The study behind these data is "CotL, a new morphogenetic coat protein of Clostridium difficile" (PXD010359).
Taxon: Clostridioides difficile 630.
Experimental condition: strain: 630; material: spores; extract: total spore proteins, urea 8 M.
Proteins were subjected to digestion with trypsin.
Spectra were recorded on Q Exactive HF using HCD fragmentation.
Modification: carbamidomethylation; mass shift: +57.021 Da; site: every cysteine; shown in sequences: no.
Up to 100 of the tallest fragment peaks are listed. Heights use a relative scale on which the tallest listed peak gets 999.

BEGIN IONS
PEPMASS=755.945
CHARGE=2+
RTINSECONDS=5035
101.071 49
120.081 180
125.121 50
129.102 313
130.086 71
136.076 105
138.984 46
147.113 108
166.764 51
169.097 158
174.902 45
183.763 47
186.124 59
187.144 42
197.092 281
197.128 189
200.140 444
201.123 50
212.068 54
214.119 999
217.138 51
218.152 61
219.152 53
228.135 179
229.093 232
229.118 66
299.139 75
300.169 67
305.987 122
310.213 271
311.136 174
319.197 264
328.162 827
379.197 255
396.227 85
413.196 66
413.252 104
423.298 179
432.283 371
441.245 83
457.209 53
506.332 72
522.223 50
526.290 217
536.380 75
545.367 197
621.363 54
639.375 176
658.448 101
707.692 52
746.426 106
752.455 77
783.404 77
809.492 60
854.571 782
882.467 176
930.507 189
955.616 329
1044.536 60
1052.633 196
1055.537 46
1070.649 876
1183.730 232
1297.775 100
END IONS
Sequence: VNNIDTPVLILTAK
Confidence: firm
Molecular formula: C68H119N17O21
Calculated mass: 1509.8766 Da
Share of listed intensity explained: 73%
Backbone bonds with an ion: 11 of 13
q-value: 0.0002
Measured neutral mass: 1509.875 Da
Residues whose order the peaks leave open: V1-N2, P7-V8
Assignments: [(129.102, "y1-H2O"), (130.086, "y1-NH3"), (147.113, "y1"), (186.124, "a2"), (197.092, "b2-NH3"), (197.128, "int(PV)"), (200.140, "y2-H2O"), (201.123, "y2-NH3"), (214.119, "b2"), (218.152, "y2"), (228.135, "int(NI)"), (229.093, "int(NN)"), (229.118, "int(ID)"), (300.169, "a3"), (310.213, "int(PVL)"), (311.136, "b3-NH3"), (319.197, "y3"), (328.162, "b3"), (413.252, "a4"), (423.298, "int(PVLI)"), (432.283, "y4"), (441.245, "b4"), (536.380, "int(PVLIL)"), (545.367, "y5"), (658.448, "y6"), (854.571, "y8"), (955.616, "y9"), (1052.633, "y10-H2O"), (1070.649, "y10"), (1183.730, "y11"), (1297.775, "y12")]